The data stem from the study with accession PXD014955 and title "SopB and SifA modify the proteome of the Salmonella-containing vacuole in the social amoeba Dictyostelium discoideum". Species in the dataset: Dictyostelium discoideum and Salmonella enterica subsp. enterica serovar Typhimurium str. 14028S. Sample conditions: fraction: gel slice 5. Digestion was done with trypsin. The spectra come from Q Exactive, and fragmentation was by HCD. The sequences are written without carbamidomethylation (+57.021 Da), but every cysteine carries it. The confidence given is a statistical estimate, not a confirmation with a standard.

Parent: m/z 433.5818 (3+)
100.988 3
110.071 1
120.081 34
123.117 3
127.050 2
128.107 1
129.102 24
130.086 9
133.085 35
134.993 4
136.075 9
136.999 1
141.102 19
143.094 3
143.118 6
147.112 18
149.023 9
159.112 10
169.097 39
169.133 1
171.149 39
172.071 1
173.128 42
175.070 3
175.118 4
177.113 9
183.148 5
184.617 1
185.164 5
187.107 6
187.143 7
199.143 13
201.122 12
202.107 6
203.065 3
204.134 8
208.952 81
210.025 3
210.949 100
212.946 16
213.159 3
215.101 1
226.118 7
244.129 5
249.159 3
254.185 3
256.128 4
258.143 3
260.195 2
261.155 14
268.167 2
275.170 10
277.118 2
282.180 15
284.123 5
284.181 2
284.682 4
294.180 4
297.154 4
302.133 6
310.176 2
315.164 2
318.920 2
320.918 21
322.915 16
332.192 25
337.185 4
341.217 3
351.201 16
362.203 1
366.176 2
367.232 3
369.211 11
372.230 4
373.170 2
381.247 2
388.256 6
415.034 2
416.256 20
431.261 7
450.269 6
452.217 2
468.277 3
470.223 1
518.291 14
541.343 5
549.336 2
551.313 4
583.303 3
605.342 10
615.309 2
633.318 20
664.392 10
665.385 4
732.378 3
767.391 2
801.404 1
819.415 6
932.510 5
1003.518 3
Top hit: VVPAISVDSVANK [99%]
Modified residues: none | Formula: C57H99N15O19 | Explained intensity: 22% | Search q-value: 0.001 | Protein match: Protein disulfide-isomerase 2 (pdi2, Q54EN4) | Protein positions: 321-333 | Neutral mass: 1297.724 Da
Peak labels: y1-H2O (129.102), y1-NH3 (130.086), y1 (147.112), a2 (171.149), b2 (199.143), y2-NH3 (244.129), y2 (261.155), y3-NH3 (315.164), y3 (332.192), b4 (367.232), y4 (431.261), y5 (518.291), b6-H2O (549.336), y6-H2O (615.309), y6 (633.318), y8-H2O (801.404), y8 (819.415), y9 (932.510)